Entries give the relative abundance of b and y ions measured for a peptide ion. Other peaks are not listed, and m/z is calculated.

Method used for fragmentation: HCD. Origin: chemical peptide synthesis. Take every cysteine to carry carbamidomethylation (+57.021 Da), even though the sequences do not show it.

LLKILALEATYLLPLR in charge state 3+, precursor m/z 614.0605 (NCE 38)
175.119 363 [y1]
227.175 198 [b2]
355.270 112 [b3]
385.256 958 [y3]
468.354 191 [b4]
498.340 688 [y4]
611.424 999 [y5]
652.476 200 [b6]
765.560 205 [b7]
774.487 565 [y6]
875.535 301 [y7]
894.602 151 [b8]
946.572 228 [y8]

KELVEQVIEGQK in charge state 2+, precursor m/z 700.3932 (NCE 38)
147.113 406 [y1]
258.145 704 [b2]
275.171 131 [y2]
332.193 999 [y3]
364.203 28 [b6 2+]
371.229 353 [b3]
413.737 13 [b7 2+]
461.235 926 [y4]
574.320 758 [y5]
673.388 366 [y6]
727.398 224 [b6]
801.446 223 [y7]
826.467 312 [b7]
930.489 625 [y8]
939.551 106 [b8]
1029.557 383 [y9]
1068.594 26 [b9]
1125.615 76 [b10]
1142.642 371 [y10]
1253.674 53 [b11]
1271.684 184 [y11]

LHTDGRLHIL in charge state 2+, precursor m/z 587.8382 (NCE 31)
132.102 7 [y1]
245.186 49 [y2]
251.150 880 [b2]
352.198 82 [b3]
382.245 13 [y3]
462.767 10 [y8 2+]
465.749 392 [b8 2+]
467.225 29 [b4]
522.291 552 [b9 2+]
531.296 503 [y9 2+]
680.347 81 [b6]
708.452 228 [y6]
793.432 79 [b7]
823.478 203 [y7]
924.526 999 [y8]
930.490 102 [b8]